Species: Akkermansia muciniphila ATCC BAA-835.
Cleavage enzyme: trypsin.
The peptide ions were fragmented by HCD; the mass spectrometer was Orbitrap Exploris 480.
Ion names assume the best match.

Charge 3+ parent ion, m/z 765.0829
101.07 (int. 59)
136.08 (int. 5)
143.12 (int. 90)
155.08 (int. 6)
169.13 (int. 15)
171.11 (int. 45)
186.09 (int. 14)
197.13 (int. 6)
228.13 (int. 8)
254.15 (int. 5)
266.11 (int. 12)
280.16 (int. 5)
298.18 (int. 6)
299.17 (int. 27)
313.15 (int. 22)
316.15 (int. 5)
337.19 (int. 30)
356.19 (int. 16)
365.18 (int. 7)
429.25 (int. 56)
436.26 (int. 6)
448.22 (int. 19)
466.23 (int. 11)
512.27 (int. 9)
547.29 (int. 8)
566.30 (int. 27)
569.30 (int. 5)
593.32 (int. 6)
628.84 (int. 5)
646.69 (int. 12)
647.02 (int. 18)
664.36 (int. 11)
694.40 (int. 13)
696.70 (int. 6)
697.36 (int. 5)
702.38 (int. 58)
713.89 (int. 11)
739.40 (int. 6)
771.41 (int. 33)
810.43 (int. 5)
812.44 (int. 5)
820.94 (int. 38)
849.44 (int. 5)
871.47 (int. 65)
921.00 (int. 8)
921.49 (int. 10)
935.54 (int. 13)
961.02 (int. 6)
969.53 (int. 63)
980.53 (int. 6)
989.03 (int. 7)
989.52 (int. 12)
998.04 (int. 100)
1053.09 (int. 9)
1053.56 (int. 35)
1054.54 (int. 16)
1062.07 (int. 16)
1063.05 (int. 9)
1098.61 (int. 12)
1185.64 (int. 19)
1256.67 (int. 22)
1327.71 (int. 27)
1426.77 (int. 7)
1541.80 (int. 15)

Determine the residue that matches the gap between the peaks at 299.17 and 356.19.
The gap is 57.02, which matches glycine (G), residue mass 57.02.

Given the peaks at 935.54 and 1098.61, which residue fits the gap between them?
The separation is 163.07, consistent with tyrosine (Y) at residue mass 163.06.

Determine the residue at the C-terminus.
Lysine [K].

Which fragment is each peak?
429.25 is y4; 566.30 is y5 +H; 694.40 is y6 +K; 935.54 is y8 +LQ; 1098.61 is y9 +Y; 1185.64 is y10 +S; 593.32 is y10 2+; 1256.67 is y11 +A; 628.84 is y11 2+; 1327.71 is y12 +A; 664.36 is y12 2+; 1426.77 is y13 +V; 713.89 is y13 2+; 1541.80 is y14 +D; 771.41 is y14 2+; 820.94 is y15 2+ +V; 871.47 is y16 2+ +T; 921.00 is y17 2+ +V; 969.53 is y18 2+ +P; 998.04 is y19 2+ +G; 1062.07 is y20 2+ +Q; 171.11 is b2 +AV; 299.17 is b3 +Q; 356.19 is b4 +G; 961.02 is y18-NH3 2+; 989.03 is y19-H2O 2+; 989.52 is y19-NH3 2+; 1053.56 is y20-NH3 2+; 849.44 is b9-H2O; 143.12 is a2; 155.08 is internal GP; 169.13 is internal PV-CO; 186.09 is internal QG; 197.13 is internal PV; 228.13 is internal VQ; 254.15 is internal GPV; 280.16 is internal PVT-H2O; 298.18 is internal PVT; 316.15 is internal TVD; 512.27 is internal PVTVD; 101.07 is Q immonium; 136.08 is Y immonium; 921.49 is y17 2+ M+1

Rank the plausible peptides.
AVQGPVTVDVAASYLQKHPNAK
Reliability: 99%

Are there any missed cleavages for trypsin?
Count: 1. Location: after K17.

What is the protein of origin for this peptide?
Glucosamine-6-phosphate deaminase (nagB, B2UN29), residues 271 to 292.

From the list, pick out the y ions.
y4, y5, y6, y8, y9, y10, y11, y12, y13, y14, y15, y16, y17, y18, y19 and y20.

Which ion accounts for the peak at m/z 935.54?
m/z: 935.54 | Ion: y8 | Description: the last 8 residues (LQKHPNAK), charge 1+